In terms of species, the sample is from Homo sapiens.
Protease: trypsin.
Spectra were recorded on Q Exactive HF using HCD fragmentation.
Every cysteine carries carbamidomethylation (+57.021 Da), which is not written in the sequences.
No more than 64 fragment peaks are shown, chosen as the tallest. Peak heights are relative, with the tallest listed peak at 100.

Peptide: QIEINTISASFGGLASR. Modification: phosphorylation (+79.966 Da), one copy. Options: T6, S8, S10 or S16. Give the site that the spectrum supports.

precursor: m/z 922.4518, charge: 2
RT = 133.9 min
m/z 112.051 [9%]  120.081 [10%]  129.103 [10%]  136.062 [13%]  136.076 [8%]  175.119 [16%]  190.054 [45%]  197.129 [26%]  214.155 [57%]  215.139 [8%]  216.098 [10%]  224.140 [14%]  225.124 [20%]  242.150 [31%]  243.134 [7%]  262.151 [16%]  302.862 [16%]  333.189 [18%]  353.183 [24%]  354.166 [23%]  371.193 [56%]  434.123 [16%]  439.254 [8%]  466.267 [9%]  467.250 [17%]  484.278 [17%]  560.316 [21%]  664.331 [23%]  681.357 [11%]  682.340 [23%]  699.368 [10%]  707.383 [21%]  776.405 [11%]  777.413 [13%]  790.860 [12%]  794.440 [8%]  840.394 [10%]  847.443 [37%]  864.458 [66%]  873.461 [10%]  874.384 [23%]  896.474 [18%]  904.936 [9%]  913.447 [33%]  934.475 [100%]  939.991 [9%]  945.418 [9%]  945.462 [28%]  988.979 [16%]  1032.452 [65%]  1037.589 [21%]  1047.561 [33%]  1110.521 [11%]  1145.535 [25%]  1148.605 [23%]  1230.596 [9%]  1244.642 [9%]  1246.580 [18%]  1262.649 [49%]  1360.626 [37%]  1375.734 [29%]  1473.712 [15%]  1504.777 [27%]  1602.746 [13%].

The modified site is S10, giving QIEINTISAS(ph)FGGLASR. It is S10, and not S8, that fits y8 at 874.384 and y9 at 945.418. Putting the modification on S10 matches y8 at 874.384, y10 at 1032.452 and y11 at 1145.535; putting it on T6 does not. Judged by y3 at 333.189, y6 at 560.316 and y7 at 707.383, the fit is to S10 and not to S16.

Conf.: 0.99
Fragment matches: 175.119 [y1], 262.151 [y2], 333.189 [y3], 560.316 [y6], 707.383 [y7], 874.384 [y8], 945.418 [y9], 1032.452 [y10], 1145.535 [y11], 1246.580 [y12], 1360.626 [y13], 1473.712 [y14], 1602.746 [y15], 242.150 [b2], 371.193 [b3], 484.278 [b4], 699.368 [b6], 776.405 [y8-H3PO4], 847.443 [y9-H3PO4], 934.475 [y10-H3PO4], 1047.561 [y11-H3PO4], 1148.605 [y12-H3PO4], 1262.649 [y13-H3PO4], 1375.734 [y14-H3PO4], 1504.777 [y15-H3PO4], 224.140 [b2-H2O], 225.124 [b2-NH3], 353.183 [b3-H2O], 354.166 [b3-NH3], 466.267 [b4-H2O], 467.250 [b4-NH3], 681.357 [b6-H2O], 682.340 [b6-NH3], 794.440 [b7-H2O], 214.155 [a2], 873.461 [p-H3PO4(2+)], 913.447 [p-H2O(2+)], 197.129 [int TI-H2O], 215.139 [int TI], 216.098 [int NT], 243.134 [int IE], 120.081 [immonium F]